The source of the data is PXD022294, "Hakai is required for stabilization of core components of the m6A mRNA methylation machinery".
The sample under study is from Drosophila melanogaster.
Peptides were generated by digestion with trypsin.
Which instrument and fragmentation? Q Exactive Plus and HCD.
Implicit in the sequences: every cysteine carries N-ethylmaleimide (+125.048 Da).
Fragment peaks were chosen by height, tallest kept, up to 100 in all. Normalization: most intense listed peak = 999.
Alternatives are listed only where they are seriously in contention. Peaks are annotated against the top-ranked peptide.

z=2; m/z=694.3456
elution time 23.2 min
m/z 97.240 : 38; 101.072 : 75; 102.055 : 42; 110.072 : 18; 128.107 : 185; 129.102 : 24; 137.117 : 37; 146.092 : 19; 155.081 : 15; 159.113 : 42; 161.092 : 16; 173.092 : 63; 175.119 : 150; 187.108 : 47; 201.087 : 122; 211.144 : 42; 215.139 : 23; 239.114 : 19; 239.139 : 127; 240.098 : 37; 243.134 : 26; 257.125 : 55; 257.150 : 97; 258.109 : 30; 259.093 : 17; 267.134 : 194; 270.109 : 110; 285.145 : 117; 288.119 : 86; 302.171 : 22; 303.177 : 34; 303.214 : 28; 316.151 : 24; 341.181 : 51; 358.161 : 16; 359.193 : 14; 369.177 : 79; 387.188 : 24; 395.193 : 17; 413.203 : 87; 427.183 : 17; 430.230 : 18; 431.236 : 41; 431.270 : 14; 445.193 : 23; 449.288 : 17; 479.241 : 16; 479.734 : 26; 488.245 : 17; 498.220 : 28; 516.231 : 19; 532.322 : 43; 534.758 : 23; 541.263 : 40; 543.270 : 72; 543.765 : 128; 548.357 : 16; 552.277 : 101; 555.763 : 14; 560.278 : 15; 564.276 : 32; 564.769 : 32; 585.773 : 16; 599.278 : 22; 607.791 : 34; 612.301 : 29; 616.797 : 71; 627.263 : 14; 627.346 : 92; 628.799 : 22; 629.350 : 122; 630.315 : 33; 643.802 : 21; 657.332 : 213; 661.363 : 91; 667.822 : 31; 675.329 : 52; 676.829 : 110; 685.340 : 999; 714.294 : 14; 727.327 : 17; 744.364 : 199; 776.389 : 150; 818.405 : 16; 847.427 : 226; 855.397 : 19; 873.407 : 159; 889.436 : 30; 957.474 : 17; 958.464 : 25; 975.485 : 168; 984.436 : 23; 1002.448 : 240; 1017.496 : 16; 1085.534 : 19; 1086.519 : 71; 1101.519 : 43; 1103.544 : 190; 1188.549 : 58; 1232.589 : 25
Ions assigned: precursor-H2O 2+ at 685.340 | y7 at 847.427 | b2-H2O at 267.134 | y9 at 1103.544 | a1 at 128.107 | y8 at 975.485 | y6 at 776.389 | y1 at 175.119 | y9-NH3 2+ at 543.765 | b2 at 285.145 | y9 2+ at 552.277 | a2 at 257.150 | y5 at 661.363 | b3 at 413.203 | Imm-Q at 101.072 | y9-H2O 2+ at 543.270 | y10 2+ at 616.797 | y9-NH3 at 1086.519 | internal QQ at 257.125 | y4 at 532.322 | Imm-E at 102.055 | b4 at 541.263 | internal EQ-H2O at 240.098 | y10-H2O 2+ at 607.791 | internal EQ at 258.109 | b5 at 612.301 | y2 at 303.214 | y8-NH3 2+ at 479.734 | y10 at 1232.589 | y8-NH3 at 958.464 | y9-H2O at 1085.534 | b6 at 727.327 | b3-H2O at 395.193 | y8-H2O at 957.474 | y8 2+ at 488.245 | y8-H2O 2+ at 479.241 | y3 at 431.270
Best candidate: (ac)-LEQQADETQKR
Certainty: medium, 80%